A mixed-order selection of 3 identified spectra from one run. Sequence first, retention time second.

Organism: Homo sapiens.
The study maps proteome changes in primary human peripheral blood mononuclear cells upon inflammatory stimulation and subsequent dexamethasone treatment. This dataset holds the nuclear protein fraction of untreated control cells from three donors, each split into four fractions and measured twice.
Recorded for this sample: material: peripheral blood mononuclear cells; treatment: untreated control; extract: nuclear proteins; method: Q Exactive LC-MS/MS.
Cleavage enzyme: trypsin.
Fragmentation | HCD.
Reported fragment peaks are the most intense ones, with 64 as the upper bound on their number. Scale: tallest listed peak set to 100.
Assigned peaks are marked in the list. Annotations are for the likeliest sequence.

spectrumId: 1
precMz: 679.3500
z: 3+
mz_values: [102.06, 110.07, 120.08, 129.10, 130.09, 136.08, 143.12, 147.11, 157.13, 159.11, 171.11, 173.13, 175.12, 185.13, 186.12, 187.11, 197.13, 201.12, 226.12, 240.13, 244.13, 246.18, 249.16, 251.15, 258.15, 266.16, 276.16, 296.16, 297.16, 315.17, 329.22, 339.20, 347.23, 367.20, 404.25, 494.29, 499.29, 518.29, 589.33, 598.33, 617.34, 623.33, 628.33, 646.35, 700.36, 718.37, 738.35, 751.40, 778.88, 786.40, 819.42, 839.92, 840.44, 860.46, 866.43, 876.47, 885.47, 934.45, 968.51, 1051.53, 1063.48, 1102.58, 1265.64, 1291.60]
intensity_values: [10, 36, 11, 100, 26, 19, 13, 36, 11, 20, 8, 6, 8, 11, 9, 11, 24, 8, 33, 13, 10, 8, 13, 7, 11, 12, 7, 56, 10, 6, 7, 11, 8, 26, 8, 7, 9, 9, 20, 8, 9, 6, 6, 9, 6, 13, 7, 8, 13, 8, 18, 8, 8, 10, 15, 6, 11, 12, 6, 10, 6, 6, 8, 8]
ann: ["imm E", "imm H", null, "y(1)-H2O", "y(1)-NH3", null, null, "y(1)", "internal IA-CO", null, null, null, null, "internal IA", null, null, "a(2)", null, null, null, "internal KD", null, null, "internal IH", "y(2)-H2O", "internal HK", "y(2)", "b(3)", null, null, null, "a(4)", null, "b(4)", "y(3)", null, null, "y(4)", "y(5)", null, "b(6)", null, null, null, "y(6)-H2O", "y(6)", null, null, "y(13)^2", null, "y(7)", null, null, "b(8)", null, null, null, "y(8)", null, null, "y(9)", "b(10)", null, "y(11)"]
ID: (pyro)-QIAAIHKDLEDTEANKEK [0.99]
Recorded at 97.5 min

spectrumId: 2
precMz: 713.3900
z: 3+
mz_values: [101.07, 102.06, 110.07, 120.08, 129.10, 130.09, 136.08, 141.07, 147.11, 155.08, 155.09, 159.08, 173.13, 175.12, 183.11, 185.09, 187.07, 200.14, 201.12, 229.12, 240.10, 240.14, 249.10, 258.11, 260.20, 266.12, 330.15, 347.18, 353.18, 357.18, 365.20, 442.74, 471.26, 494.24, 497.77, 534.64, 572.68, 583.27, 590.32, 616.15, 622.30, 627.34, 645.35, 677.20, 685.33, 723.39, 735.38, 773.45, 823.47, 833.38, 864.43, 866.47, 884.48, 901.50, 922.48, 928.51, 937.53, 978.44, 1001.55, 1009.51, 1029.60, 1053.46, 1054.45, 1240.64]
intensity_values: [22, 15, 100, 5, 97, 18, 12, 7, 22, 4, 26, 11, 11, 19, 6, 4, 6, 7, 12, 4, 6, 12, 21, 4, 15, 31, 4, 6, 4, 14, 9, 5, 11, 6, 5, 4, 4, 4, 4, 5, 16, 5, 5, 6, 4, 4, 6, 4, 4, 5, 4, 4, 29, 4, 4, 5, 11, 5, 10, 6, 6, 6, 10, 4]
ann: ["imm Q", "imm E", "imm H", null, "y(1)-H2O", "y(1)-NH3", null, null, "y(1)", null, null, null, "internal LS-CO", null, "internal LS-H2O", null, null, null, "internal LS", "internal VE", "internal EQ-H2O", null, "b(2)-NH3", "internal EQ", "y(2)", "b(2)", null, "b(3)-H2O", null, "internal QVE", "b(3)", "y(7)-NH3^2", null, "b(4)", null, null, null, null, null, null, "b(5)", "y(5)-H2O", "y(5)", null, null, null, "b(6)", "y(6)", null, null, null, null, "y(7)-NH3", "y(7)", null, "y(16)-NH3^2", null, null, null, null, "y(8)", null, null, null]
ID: HQVEQLSSSLKQKEQQLK [0.99]
Recorded at 66.1 min

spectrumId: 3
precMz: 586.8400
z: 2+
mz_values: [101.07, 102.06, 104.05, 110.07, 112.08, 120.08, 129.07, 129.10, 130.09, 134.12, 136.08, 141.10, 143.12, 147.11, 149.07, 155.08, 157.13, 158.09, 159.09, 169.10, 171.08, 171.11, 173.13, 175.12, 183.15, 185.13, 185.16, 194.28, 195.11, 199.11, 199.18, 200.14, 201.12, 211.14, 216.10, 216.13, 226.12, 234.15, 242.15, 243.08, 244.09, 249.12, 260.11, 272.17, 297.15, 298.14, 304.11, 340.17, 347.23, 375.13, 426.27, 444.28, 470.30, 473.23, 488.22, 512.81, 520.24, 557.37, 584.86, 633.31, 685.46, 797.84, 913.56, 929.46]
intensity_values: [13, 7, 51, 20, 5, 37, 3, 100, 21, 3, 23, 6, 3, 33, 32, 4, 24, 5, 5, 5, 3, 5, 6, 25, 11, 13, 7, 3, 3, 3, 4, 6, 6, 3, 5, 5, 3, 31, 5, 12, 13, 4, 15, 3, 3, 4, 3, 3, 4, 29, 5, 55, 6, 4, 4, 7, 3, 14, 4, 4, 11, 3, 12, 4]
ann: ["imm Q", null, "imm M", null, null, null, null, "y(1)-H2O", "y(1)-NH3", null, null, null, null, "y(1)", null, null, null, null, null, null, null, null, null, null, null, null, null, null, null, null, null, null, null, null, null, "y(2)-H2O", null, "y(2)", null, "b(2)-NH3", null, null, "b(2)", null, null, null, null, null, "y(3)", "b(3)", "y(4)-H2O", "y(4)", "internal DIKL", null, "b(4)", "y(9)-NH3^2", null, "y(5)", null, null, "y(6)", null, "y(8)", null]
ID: MQDIKLPLSK [0.99]
Recorded at 104.8 min